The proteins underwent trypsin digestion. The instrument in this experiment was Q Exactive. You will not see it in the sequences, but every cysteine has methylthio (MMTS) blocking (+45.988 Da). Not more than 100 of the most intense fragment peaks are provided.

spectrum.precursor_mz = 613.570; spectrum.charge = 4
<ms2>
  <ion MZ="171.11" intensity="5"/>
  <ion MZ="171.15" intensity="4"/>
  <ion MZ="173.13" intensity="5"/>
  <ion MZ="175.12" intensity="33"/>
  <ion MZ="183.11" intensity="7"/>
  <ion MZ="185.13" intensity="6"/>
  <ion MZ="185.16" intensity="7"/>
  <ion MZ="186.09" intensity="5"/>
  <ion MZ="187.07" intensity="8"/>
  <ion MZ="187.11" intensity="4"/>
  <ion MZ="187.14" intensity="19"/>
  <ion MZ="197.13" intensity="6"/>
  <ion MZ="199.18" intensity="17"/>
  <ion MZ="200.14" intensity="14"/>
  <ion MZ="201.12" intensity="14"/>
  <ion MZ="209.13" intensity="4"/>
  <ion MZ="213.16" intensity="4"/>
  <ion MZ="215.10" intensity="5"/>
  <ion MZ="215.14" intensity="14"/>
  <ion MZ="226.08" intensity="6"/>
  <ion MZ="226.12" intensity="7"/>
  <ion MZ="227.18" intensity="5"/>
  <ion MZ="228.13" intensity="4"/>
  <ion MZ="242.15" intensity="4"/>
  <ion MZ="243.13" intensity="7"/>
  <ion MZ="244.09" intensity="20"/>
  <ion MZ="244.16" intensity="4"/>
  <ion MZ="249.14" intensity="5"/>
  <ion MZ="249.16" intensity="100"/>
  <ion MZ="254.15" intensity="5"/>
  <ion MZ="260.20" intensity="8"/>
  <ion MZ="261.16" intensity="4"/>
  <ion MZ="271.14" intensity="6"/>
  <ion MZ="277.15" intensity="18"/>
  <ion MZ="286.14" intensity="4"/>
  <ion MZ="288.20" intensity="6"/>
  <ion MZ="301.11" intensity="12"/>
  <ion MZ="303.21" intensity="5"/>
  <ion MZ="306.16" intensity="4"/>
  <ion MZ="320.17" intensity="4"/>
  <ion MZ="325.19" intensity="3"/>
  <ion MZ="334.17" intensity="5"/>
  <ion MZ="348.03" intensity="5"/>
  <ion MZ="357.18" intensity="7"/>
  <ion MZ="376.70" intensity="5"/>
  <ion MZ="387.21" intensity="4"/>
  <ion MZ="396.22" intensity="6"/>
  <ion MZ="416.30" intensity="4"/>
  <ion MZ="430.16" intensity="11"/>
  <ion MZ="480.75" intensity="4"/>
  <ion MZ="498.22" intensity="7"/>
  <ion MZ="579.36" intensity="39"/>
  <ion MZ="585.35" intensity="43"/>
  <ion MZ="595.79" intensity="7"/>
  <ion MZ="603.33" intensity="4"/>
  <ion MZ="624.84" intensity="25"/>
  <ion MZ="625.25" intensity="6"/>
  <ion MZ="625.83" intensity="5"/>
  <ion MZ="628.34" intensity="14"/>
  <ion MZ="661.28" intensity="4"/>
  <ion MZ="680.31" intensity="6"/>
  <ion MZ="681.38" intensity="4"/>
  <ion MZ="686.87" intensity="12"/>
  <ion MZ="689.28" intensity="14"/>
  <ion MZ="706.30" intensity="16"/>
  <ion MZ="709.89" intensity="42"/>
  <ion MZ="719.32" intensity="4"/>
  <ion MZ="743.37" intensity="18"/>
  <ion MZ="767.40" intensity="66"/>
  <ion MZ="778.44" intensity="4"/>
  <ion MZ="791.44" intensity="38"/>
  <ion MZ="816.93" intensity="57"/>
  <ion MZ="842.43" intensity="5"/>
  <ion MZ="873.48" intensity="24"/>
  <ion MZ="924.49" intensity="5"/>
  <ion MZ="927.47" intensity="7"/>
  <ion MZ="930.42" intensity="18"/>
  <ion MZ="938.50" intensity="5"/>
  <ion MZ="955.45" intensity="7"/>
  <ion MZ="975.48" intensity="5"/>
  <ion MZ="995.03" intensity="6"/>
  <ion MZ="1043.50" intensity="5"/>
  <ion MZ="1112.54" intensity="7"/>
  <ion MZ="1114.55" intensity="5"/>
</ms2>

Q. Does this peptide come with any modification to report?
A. Modifications to report: none.

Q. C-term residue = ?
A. R = arginine.

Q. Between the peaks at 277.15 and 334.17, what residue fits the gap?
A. A residue mass of 57.02, that of glycine (G), matches the observed gap of 57.02.

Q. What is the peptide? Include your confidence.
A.
#1 YIGENELVDGISVRDPDYLKR | 99%

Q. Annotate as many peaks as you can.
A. int. IG at 171.11; int. IS-28 at 173.13; y1 at 175.12; int. IS-18 at 183.11; int. LV-28 at 185.16; int. GE at 187.07; int. SV at 187.11; y3-17(2+) at 200.14; int. IS at 201.12; int. LV at 213.16; int. VD at 215.10; int. EL-28 at 215.14; int. EN-18 at 226.08; int. EL at 243.13; int. EN at 244.09; a2 at 249.16; b2 at 277.15; int. DGI at 286.14; int. GEN at 301.11; y2 at 303.21; b3 at 334.17; int. NEL at 357.18; y6(2+) at 396.22; y3 at 416.30; int. GENE at 430.16; y4 at 579.36; y10(2+) at 624.84; y11(2+) at 681.38; b6-17 at 689.28; b6 at 706.30; y12(2+) at 709.89; y13(2+) at 767.40; y6 at 791.44; y14(2+) at 816.93; y15(2+) at 873.48; y17(2+) at 995.03